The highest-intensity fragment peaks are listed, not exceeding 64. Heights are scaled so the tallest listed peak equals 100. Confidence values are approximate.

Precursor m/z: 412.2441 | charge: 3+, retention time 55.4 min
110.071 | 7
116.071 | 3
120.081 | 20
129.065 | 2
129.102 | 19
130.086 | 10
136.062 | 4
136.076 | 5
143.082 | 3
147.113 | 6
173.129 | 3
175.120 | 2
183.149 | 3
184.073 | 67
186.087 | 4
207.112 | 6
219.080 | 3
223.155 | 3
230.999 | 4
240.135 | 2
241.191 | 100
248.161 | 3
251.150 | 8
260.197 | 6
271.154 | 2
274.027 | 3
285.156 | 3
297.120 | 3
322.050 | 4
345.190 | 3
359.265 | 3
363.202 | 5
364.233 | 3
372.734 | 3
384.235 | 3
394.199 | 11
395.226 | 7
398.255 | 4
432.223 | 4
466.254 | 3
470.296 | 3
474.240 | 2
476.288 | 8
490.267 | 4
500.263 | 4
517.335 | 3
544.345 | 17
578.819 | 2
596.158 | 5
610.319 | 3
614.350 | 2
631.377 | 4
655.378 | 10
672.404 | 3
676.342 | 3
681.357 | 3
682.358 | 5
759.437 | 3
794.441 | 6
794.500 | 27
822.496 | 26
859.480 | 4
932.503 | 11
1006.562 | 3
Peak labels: immonium F = 120.081, y1-18 = 129.102, y5 = 544.345, y6-17 = 655.378, y1-17 = 130.086, b4 = 476.288, y1 = 147.113, y2 = 260.197, b3 = 363.202, y7 = 759.437, y3 = 359.265, y4-17 = 470.296, b3-18 = 345.190, y6 = 672.404
Putative peptide: KSFLSQGQVLK
Confidence: 0.99
PTMs: none
Chemical formula: C56H95N15O16
Monoisotopic mass: 1233.7081 Da
Mass error: +1.9 ppm
Matched intensity: 22%
Bonds covered: 7 of 10
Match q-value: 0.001
Residues whose order the peaks leave open: K1-F3, G7-Q8
Likely co-fragmented peptide: KVFDINLKEK (3+), giving b4 = 490.267, y4 = 517.335, y5 = 631.377, y8 = 1006.562

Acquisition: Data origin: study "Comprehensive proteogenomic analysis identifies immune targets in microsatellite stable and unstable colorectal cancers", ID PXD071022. Organism: Homo sapiens. Conditions of this sample: material: primary tumor tissue (colon); clinical group: colorectal adenocarcinoma; extract: HLA class I peptides (W6/32 immunoprecipitation). The workflow contained no protease digestion step. The spectra were recorded on Orbitrap Ascend.